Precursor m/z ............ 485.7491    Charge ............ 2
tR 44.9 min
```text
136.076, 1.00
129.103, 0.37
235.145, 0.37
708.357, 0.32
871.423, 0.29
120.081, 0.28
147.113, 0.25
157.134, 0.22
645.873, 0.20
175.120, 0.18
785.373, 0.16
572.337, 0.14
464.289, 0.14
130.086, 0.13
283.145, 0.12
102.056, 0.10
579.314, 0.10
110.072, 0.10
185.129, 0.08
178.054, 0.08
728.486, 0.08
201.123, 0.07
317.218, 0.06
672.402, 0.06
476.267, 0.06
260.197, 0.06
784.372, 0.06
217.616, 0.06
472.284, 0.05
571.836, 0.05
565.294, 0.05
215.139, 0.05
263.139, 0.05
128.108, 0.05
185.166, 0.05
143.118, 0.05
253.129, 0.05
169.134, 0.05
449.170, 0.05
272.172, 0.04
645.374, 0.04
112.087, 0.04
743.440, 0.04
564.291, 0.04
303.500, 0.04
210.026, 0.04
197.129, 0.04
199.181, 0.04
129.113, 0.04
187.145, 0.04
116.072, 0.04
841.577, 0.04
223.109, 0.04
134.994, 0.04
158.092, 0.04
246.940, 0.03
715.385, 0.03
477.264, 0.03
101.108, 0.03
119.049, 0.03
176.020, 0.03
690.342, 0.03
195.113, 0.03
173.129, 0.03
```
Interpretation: VYEDFGLK (leaning); VYEDFGIK (doubtful)
The sequence fits with Ile and with Leu.
Precursor neutral mass: 969.484 Da
Ion assignments, taking the likeliest candidate:
- 147.113: y1
- 260.197: y2
- 317.218: y3
- 464.289: y4
- 579.314: y5
- 708.357: y6
- 871.423: y7
- 263.139: b2
- 129.103: y1-H2O
- 130.086: y1-NH3
- 690.342: y6-H2O
- 235.145: a2
- 449.170: internal-EDFG
- 101.108: imm. K
- 102.056: imm. E
- 120.081: imm. F
- 136.076: imm. Y

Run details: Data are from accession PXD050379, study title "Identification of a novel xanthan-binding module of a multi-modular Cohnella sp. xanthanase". Biological source: Cohnella sp. Sample details: strain: 56 VKM B-36720; genome: JAZDQE000000000; material: culture supernatant (secretome); extract: in-gel tryptic digest. The proteins underwent trypsin digestion. For these measurements the instrument was Q Exactive HF and fragmentation was done by HCD.